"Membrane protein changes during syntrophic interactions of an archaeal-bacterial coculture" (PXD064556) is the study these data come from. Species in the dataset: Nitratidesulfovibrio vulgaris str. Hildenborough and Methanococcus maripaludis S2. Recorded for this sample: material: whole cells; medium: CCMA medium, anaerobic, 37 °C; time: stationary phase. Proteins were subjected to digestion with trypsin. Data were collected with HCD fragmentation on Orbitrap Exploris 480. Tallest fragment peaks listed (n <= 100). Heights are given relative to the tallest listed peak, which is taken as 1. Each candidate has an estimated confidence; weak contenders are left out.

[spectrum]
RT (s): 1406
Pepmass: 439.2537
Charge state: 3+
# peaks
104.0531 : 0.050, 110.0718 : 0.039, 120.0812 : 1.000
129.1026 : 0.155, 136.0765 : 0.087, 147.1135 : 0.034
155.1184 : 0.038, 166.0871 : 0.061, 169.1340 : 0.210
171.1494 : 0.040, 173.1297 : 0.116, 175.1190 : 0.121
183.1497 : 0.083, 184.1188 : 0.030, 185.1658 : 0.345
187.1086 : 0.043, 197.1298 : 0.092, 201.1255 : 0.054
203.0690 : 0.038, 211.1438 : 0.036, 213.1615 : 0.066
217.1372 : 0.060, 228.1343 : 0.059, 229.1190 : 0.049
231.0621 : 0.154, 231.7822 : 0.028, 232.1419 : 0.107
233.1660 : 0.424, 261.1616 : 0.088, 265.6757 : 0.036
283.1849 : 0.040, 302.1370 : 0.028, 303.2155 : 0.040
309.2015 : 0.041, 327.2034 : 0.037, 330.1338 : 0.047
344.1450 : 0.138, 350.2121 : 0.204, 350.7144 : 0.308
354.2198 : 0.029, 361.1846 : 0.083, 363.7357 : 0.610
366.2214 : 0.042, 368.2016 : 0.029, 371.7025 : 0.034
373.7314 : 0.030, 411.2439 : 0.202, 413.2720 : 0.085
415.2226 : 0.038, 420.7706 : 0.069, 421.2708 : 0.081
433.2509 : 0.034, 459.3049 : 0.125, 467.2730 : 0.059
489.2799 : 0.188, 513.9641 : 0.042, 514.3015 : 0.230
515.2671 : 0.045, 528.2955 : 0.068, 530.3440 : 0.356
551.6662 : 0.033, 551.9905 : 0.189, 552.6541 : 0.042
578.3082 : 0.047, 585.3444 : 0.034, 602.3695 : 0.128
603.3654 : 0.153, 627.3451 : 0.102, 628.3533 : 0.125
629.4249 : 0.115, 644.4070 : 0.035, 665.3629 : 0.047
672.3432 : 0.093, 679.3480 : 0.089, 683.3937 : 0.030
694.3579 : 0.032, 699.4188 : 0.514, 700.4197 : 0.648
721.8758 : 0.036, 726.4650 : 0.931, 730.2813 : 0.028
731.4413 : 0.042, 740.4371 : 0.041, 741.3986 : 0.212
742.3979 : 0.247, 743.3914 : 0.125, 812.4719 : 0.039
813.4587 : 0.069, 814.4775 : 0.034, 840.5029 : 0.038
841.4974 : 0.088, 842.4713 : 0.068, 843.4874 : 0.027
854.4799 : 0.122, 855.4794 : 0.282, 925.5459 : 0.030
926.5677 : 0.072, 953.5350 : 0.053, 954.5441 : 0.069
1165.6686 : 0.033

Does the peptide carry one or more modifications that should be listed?
No.

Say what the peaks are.
y1 175.1190; y2 303.2155; y4 459.3049; y5 530.3440; y5++ 265.6757; y7 726.4650; y7++ 363.7357; y8++ 413.2720; y10++ 528.2955; b2 261.1616; a2 233.1660; precursor-H2O+++ 433.2509; VAG internal 228.1343; VAGV internal 327.2034; DDV internal 330.1338; LDD internal 344.1450; Imm-F 120.0812

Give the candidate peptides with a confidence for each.
FLDDVPVAGVKR
How sure: confident
Also possible: none

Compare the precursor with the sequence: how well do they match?
The calculated m/z comes out at 439.2505, for an error of +7.3 ppm.

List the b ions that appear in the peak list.
b2.

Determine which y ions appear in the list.
y1, y2, y4, y5, y7, y8 and y10.